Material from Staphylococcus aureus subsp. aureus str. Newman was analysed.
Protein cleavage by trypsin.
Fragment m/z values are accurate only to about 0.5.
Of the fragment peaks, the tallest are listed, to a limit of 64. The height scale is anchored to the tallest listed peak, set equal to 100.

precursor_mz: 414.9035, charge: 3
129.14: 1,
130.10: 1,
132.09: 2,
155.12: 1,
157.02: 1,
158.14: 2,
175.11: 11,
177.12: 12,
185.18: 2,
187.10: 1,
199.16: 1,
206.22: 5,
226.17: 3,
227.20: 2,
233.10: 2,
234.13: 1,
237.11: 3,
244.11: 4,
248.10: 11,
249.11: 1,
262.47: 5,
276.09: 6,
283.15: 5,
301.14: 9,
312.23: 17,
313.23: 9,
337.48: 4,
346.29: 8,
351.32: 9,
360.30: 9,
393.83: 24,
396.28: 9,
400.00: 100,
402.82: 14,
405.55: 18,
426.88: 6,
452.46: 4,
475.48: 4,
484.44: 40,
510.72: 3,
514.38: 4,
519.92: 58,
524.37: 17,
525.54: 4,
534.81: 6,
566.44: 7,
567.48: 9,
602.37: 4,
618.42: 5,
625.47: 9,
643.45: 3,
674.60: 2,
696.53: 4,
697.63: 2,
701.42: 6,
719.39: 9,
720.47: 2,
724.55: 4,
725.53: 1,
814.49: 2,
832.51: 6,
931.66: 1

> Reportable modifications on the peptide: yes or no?
Yes, the peptide carries carbamidomethylation on the N-terminus.

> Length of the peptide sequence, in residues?
10 residues.

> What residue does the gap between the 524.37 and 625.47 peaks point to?
Here the gap is 101.10, a match for threonine (T) with its residue mass of 101.05.

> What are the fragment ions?
mz,ion
175.11,y1
177.12,a1
206.22,y3++
248.10,a2
276.09,b2
301.14,b5-NH3++ or b5-H2O++
312.23,y2
360.30,b6++
426.88,y7++
475.48,y8-H2O++
484.44,y8++
519.92,y9++
524.37,y4
525.54,y4 isotope
534.81,b9++
618.42,b5
625.47,y5
701.42,b6-H2O
719.39,b6
720.47,b6 isotope
724.55,y6
725.53,y6 isotope
832.51,b7

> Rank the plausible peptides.
#1 [+57.0215]-FADKVTIVHR (prob. 0.85)